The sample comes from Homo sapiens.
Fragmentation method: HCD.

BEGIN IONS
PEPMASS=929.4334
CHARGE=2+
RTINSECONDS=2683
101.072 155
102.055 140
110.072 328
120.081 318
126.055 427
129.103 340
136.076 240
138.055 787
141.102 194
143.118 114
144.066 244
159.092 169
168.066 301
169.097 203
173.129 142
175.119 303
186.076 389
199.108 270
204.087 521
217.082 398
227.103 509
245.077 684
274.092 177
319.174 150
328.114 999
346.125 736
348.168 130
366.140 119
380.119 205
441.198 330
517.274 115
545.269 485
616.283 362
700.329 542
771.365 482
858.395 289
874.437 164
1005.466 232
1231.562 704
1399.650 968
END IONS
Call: DETLPAPEFSPEPESGR
P(correct): 99%
PTMs: none
Chemical formula: C80H120N20O31
Calculated mass: 1856.8428 Da
Error: +5.1 ppm
Share of listed intensity explained: 65%
Protein: Alpha-1B-glycoprotein (A1BG, P04217)
Residues: 303-319
Taxon: Homo sapiens
Measured neutral mass: 1856.852 Da
Order taken from the database: D1-E2, P5-A6, P7-E8, P11-E12, P13-E14, S15-G16
Fragment matches: 175.12 -> y1 | 319.17 -> y3 | 545.27 -> y5 | 771.37 -> y7 | 858.40 -> y8 | 1005.47 -> y9 | 1231.56 -> y11 | 616.28 -> y11++ | 1399.65 -> y13 | 700.33 -> y13++ | 245.08 -> b2 | 346.13 -> b3 | 328.11 -> b3-H2O | 441.20 -> b4-H2O | 217.08 -> a2 | 141.10 -> internal-PA-CO | 169.10 -> internal-PA | 199.11 -> internal-PE-CO | 227.10 -> internal-PE | 102.06 -> imm(E) | 120.08 -> imm(F)